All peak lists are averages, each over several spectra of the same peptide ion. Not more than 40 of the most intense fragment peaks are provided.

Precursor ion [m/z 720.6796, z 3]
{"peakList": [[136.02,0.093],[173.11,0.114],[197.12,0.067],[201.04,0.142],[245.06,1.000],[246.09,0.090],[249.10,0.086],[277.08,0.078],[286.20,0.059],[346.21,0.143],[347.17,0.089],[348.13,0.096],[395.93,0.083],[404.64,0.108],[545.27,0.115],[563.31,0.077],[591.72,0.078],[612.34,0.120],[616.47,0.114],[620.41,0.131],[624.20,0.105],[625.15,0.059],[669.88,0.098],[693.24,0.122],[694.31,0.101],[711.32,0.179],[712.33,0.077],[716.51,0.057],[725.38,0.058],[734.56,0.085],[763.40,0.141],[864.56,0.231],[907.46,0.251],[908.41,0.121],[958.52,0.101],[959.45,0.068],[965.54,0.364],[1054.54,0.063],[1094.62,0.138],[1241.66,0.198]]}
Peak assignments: 245.06: y2; 346.21: y3; 693.24: y6; 624.20: b6; 711.32: b7; 404.64: b8(2+); 907.46: b9; 1054.54: b10; 563.31: b11(2+); 591.72: b12(2+); 620.41: b13(2+); 669.88: b14(2+); 734.56: b15(2+); 958.52: b19(2+); 716.51: y14-18(2+); 136.02: Imm-Y; 712.33: b7 iso1; 908.41: b9 iso1
Sequence: NHDTGVSPVFAGGVEYAITPE [99%]
PTMs: none
Elemental formula: C96H142N24O33
Source protein: Outer membrane protein A (ompA, P0A910)
Taxon: Escherichia coli
Residues whose order the peaks leave open: N1-V6, Y16-I18, P20-E21

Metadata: In terms of species, the sample is from Escherichia coli. Fragmentation method: HCD. Fragment m/z values are accurate only to about 0.5.